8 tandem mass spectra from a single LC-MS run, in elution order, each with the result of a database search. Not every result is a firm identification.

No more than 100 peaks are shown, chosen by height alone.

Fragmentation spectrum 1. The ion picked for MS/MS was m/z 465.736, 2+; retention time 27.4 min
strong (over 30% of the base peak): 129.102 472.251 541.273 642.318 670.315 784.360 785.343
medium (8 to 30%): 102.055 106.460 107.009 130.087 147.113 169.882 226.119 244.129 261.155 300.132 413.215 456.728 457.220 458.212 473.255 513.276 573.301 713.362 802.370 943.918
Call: KSNN[+0.9840]QPNK
Probability: 35%
Other contenders: KSN[+0.9840]NQPNK (prob. 5%)
The peaks do not settle the modification site.
Peak identities, assuming the first:
129.102 → y1-18
130.087 → y1-17
147.113 → y1
244.129 → y2-17
261.155 → y2
456.728 → precursor-18^2+
457.220 → precursor-17^2+
642.318 → a6
670.315 → b6
784.360 → b7
785.343 → y7-17
802.370 → y7

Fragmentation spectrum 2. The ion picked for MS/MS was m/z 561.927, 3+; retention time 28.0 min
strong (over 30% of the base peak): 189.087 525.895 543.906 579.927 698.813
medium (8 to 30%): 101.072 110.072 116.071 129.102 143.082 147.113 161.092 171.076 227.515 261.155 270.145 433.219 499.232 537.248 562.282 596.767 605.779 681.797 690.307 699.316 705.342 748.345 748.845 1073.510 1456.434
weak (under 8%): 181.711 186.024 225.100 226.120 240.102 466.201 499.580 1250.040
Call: STVGEHSSGHQQSTNK
Probability: 90%
Formula: C66H106N24O28 | Explained intensity: 53% | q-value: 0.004
Peak identities:
101.072 → Imm-Q
110.072 → Imm-H
129.102 → y1-18
147.113 → y1
161.092 → a2
171.076 → b2-18
189.087 → b2
225.100 → HS internal
261.155 → y2
270.145 → b3-18
499.232 → y14^3+
537.248 → y10^2+
596.767 → y11-18^2+
605.779 → y11^2+
690.307 → y13-17^2+
698.813 → y13^2+
699.316 → y13^2+ 13C
705.342 → y6
748.345 → y14^2+
748.845 → y14^2+ 13C
1073.510 → y10

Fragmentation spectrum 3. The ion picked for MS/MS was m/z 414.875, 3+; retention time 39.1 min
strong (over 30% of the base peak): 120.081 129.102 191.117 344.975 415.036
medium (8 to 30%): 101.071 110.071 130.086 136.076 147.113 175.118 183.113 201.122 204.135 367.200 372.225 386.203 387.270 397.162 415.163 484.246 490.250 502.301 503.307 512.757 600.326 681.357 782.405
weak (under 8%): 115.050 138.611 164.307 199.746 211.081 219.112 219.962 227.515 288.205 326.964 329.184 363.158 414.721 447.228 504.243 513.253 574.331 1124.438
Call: AFGGQTK[+57.0215]EYGK
Probability: 70%
Other contenders: AFGGQTKE[+57.0215]YGK (prob. 5%)
The peaks do not settle the modification site.
Peak identities, assuming the first:
101.071 → Imm-Q
115.050 → GG internal
120.081 → Imm-F
129.102 → y1-18
130.086 → y1-17
136.076 → Imm-Y
147.113 → y1
191.117 → a2
204.135 → y2
219.112 → b2
367.200 → y3
484.246 → y8^2+
504.243 → y9-17^2+
512.757 → y9^2+
681.357 → y5
782.405 → y6

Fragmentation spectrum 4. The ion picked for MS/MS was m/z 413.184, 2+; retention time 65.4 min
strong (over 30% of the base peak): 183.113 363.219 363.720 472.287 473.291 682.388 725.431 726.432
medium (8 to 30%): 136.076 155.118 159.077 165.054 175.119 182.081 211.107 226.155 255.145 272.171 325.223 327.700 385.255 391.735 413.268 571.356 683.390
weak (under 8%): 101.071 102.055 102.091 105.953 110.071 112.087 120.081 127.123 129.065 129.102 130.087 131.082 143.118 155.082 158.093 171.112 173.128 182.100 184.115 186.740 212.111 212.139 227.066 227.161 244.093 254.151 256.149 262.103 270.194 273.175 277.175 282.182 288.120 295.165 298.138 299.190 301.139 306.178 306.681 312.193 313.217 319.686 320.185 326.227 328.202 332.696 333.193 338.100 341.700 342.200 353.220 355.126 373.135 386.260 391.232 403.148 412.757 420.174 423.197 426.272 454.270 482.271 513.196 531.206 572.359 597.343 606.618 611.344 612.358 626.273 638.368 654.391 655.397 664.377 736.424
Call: SAEDQLY
Probability: 70%
Peak identities:
101.071 → Imm-Q
102.055 → Imm-E
131.082 → a2
136.076 → Imm-Y
159.077 → b2
182.081 → y1
288.120 → b3
295.165 → y2
403.148 → b4
513.196 → b5-18
531.206 → b5
626.273 → b6-18

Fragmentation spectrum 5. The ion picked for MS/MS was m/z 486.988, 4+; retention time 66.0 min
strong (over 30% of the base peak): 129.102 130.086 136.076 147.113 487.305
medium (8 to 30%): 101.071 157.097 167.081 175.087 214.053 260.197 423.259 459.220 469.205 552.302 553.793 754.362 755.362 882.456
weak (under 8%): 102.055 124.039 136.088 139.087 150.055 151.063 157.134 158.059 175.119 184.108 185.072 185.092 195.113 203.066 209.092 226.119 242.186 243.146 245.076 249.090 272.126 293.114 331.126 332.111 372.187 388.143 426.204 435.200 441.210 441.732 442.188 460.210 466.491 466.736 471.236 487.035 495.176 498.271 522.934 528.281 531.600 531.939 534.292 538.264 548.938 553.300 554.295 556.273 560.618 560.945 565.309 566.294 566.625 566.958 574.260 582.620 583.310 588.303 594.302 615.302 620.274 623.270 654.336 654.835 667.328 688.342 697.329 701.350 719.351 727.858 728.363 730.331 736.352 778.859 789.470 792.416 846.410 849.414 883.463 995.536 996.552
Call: TM[+15.9949]NKEW[+15.9949]QLKSDEYLK
Probability: 75%
Peak identities:
101.071 → Imm-Q
102.055 → Imm-E
129.102 → y1-18
130.086 → y1-17
136.076 → Imm-Y
147.113 → y1
185.092 → b2-64
242.186 → y2-18
249.090 → b2
260.197 → y2
332.111 → SDE internal
372.187 → NKE internal
423.259 → y3
441.732 → y7^2+
495.176 → SDEY internal
498.271 → y8^2+
528.281 → y12^3+
534.292 → y4-18
552.302 → y4
553.793 → y9-17^2+
554.295 → y9-17^2+ 13C
556.273 → b5-64
566.294 → y13^3+
566.625 → y13^3+ 13C
566.958 → y13^3+ 13C2
574.260 → NKEW[+15.9949] internal
615.302 → y14^3+
620.274 → b5
654.336 → y10-18^2+
654.835 → y10-18^2+ 13C
667.328 → y5
697.329 → b11^2+
719.351 → y11-17^2+
727.858 → y11^2+
728.363 → y11^2+ 13C
736.352 → y6-18
754.362 → y6
755.362 → y6 13C
882.456 → y7
883.463 → y7 13C
995.536 → y8

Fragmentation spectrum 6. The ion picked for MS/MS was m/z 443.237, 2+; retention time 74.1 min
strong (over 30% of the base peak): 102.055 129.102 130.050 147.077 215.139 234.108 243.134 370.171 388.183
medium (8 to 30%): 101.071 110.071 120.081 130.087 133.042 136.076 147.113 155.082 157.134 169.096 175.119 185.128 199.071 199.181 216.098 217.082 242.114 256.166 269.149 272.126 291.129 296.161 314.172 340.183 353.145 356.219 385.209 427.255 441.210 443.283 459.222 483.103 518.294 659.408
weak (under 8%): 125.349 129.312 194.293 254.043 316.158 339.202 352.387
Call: LELAAPGSQ
Probability: 99%
Formula: C38H64N10O14 | Explained intensity: 69% | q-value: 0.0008
Peak identities:
101.071 → Imm-Q
102.055 → Imm-E
130.050 → y1-17
147.077 → y1
155.082 → PG internal
157.134 → LA-28 internal
169.096 → AP internal
185.128 → LA internal
215.139 → a2
216.098 → y2-18
217.082 → y2-17
234.108 → y2
242.114 → PGS internal
243.134 → b2
256.166 → LAA internal
291.129 → y3
296.161 → ELA-18 internal
314.172 → ELA internal
356.219 → b3
370.171 → y4-18
385.209 → ELAA internal
388.183 → y4
427.255 → b4
441.210 → y5-18
459.222 → y5

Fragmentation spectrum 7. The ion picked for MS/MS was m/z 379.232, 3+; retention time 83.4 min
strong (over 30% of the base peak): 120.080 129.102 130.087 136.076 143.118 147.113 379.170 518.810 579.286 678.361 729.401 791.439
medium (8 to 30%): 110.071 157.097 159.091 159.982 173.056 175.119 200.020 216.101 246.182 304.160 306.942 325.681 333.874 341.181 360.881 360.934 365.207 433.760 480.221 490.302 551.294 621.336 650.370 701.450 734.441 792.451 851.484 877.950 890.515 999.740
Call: VGLDH[+57.0215]VVLVK
Probability: 65%
Other contenders: VGLD[+57.0215]HVVLVK (prob. 10%)
The peaks do not settle the modification site.
Peak identities, assuming the first:
110.071 → Imm-H
129.102 → a2
130.087 → y1-17
147.113 → y1
157.097 → b2
246.182 → y2
433.760 → y7^2+
480.221 → GLDH[+57.0215] internal
490.302 → y8^2+
518.810 → y9^2+
551.294 → a5
579.286 → b5
678.361 → b6
890.515 → b8

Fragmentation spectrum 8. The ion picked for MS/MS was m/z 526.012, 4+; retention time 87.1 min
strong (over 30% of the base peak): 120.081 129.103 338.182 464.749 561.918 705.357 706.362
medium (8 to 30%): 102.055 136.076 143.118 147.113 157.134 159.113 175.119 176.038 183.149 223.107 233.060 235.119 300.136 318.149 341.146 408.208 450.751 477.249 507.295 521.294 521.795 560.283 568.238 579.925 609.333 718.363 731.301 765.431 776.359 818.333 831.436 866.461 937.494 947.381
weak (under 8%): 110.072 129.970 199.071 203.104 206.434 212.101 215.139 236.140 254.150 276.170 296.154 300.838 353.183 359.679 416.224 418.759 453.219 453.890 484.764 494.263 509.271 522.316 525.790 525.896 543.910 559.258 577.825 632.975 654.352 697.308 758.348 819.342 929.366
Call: KGTMK[+57.0215]DPIIIESYDDYR
Probability: 60%
Other contenders: KGTM[+57.0215]KDPIIIESYDDYR (prob. 10%)
The peaks do not settle the modification site.
Peak identities, assuming the first:
102.055 → Imm-E
136.076 → Imm-Y
175.119 → y1
338.182 → y2
359.679 → b6^2+
408.208 → b7^2+
464.749 → b8^2+
521.294 → b9^2+
521.795 → b9^2+ 13C
568.238 → y4
718.363 → b6
731.301 → y5
818.333 → y6
819.342 → y6 13C
929.366 → y7-18
947.381 → y7

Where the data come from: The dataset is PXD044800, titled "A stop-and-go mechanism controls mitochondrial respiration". Species sampled: Saccharomyces cerevisiae. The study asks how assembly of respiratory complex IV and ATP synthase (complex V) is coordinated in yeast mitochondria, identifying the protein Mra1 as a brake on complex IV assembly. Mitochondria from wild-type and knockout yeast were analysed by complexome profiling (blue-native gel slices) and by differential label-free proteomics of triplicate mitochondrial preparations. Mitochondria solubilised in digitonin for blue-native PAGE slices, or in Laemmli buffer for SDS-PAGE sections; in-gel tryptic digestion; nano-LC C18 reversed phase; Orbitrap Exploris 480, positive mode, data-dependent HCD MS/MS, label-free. The sample: material: mitochondria. Proteins were cut into peptides with trypsin. Mass spectrometer used: Orbitrap Exploris 480.